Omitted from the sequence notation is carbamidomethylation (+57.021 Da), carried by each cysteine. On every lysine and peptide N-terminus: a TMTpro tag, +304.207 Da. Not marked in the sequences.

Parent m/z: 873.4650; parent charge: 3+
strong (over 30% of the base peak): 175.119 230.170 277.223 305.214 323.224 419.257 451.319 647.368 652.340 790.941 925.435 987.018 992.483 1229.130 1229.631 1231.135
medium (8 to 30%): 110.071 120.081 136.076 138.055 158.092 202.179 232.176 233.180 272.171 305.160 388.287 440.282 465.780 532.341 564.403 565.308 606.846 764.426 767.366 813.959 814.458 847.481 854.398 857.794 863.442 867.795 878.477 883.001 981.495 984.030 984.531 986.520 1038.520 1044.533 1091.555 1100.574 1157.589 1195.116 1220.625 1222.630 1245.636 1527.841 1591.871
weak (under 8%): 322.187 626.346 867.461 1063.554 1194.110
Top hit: NIDSEEVGKIASN(+0.98)SATAFR
Assignment confidence: near certain
Molecular formula: C100[13C]14H186N26[15N]4O39
Theoretical neutral mass: 2617.3845 Da
Error: -4.3 ppm
Backbone bonds with an ion: 14 of 18
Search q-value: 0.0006
Species: Homo sapiens
Neutral mass: 2617.373 Da
Fragment assignments:
ion	m/z
Imm-F	120.081
y1-NH3	158.092
y1	175.119
y2-NH3	305.160
intact tag	305.214
y2	322.187
b1	419.257
b2	532.341
y5	565.308
b3	647.368
y6	652.340
y12++	764.426
y7	767.366
b9++	790.941
y13++	813.959
y13++ isotope	814.458
b10++	847.481
y8	854.398
b5	863.442
p-H2O+++	867.461
p-NH3+++	867.795
y14++	878.477
b11++	883.001
y9	925.435
b13++	984.030
b13++ isotope	984.531
y16++	986.520
y16++ isotope	987.018
b6	992.483
y10	1038.520
a7	1063.554
b7	1091.555
y18++	1100.574
b18++	1222.630
y12	1527.841

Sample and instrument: Sample: Homo sapiens. The peptides result from digestion with trypsin. Instrument used: Orbitrap Exploris 480. Fragmentation used: HCD.